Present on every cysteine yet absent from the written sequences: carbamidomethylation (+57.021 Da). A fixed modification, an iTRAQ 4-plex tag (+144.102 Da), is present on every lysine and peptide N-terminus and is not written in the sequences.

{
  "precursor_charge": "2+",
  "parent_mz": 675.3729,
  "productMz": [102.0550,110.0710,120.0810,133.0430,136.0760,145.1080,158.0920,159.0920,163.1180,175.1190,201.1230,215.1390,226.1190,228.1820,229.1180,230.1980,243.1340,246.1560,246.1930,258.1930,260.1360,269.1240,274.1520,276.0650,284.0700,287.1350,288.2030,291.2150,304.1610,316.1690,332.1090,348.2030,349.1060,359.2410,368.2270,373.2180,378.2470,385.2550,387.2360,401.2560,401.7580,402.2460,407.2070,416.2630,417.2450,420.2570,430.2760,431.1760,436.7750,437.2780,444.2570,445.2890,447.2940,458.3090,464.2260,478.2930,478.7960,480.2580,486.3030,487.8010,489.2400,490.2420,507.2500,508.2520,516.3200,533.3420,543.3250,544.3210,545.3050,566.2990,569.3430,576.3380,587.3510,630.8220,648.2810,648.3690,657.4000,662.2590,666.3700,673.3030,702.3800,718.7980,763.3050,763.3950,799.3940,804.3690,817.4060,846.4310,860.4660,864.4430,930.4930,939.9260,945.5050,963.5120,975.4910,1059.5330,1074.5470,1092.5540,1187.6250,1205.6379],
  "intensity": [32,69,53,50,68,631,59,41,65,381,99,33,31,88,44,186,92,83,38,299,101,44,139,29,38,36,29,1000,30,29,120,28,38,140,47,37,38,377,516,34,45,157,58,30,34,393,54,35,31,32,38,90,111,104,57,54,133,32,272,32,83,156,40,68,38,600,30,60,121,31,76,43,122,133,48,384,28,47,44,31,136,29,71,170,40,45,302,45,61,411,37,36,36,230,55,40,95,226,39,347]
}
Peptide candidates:
1. LEVTDDLEK (prob. 99%)
PTMs: only the fixed ones
Molecular formula: C53[13C]6H100N12[15N]2O21
Calculated monoisotopic mass: 1348.7329 Da
Precursor mass error: -1.3 ppm
Cleavages seen: 8 of 8
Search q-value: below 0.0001
Order taken from the database: none
Marked peaks: 102.0550 (imm(E)), 145.1080 (cleaved tag), 201.1230 (VT internal), 215.1390 (LE-CO internal), 229.1180 (EV internal), 230.1980 (a1), 243.1340 (LE internal), 258.1930 (b1), 291.2150 (y1), 332.1090 (TDD internal), 359.2410 (a2), 387.2360 (b2), 402.2460 (y2-H2O), 420.2570 (y2), 431.1760 (VTDD internal), 458.3090 (a3), 486.3030 (b3), 516.3200 (y3-NH3), 533.3420 (y3), 569.3430 (b4-H2O), 587.3510 (b4), 648.3690 (y4), 666.3700 (precursor-H2O++), 702.3800 (b5), 763.3950 (y5), 799.3940 (b6-H2O), 817.4060 (b6), 846.4310 (y6-H2O), 864.4430 (y6), 930.4930 (b7), 945.5050 (y7-H2O), 963.5120 (y7), 1059.5330 (b8), 1074.5470 (y8-H2O), 1092.5540 (y8)

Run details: Origin (species): Mus musculus. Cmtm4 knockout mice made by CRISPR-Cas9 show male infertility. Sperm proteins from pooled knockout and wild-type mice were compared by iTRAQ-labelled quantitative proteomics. The digesting enzyme was trypsin. Acquired on Q Exactive.